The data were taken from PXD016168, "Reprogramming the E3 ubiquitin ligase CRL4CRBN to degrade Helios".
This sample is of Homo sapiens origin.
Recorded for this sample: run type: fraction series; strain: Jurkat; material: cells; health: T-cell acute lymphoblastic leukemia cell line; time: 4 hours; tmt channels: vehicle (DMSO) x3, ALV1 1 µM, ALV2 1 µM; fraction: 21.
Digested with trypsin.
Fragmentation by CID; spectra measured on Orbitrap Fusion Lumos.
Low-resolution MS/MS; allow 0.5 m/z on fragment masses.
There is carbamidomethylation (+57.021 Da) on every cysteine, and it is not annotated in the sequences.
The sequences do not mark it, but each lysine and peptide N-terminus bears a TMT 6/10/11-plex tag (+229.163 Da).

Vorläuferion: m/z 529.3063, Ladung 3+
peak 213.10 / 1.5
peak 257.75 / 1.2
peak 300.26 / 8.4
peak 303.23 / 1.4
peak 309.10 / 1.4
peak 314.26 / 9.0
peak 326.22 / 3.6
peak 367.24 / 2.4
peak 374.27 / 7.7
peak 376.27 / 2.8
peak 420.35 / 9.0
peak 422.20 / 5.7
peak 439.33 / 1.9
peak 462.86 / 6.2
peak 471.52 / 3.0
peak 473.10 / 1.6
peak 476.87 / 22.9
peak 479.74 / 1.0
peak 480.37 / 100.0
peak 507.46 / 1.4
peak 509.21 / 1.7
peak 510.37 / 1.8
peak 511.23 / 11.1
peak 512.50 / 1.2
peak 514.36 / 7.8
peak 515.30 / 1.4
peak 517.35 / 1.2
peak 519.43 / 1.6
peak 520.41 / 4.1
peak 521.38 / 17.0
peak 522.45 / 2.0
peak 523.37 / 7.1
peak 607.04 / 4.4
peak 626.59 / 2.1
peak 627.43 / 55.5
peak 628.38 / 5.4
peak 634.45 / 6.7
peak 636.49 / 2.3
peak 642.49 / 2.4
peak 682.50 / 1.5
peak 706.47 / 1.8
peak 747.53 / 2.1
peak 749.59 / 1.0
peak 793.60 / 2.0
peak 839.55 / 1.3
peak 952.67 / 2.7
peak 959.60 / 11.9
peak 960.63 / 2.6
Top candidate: HFIPDLLFAQR
Match confidence: 0.99
Other contenders: none
Molecular formula: C73[13C]4H117N18[15N]O17
Intensity explained: 78%
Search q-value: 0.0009
Organism: Homo sapiens
Fragment annotation:
mz,ion
314.26,b(3)^2
367.24,b(1)
420.35,b(5)^2
471.52,y(8)-H2O^2
476.87,b(6)^2
480.37,y(8)^2
514.36,b(2)
515.30,b(2) 13C
521.38,y(4)
522.45,y(4) 13C
523.37,precursor-H2O^3
607.04,b(8)^2
627.43,b(3)
628.38,b(3) 13C
634.45,y(5)
642.49,b(9)^2
747.53,y(6)
839.55,b(5)
952.67,b(6)
959.60,y(8)
960.63,y(8) 13C